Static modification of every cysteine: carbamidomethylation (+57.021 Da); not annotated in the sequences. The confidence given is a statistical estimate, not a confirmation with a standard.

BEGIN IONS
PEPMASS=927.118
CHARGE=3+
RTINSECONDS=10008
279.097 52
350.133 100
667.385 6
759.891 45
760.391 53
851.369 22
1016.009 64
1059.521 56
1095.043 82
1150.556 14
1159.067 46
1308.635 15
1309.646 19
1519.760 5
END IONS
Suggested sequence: YDALQASPLFRPM[+15.9949]QFSEDHAQIAK
Confidence: 0.80
Next best: YDALQASPLFRPMQYSEDHAQIAK, probability 0.05
Observed mass: 2778.332 Da
Fragment assignments under the best match: b2 279.097, b3 350.133, y6 667.385, y17 2+ 1016.009, y18 2+ 1059.521, y19 2+ 1095.043, y20-NH3 2+ 1150.556, y20 2+ 1159.067, y23 2+ 1308.635

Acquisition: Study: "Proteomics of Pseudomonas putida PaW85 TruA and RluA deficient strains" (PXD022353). Source species: Pseudomonas putida KT2440. enzyme=trypsin. Mass spectrometer: LTQ Orbitrap XL.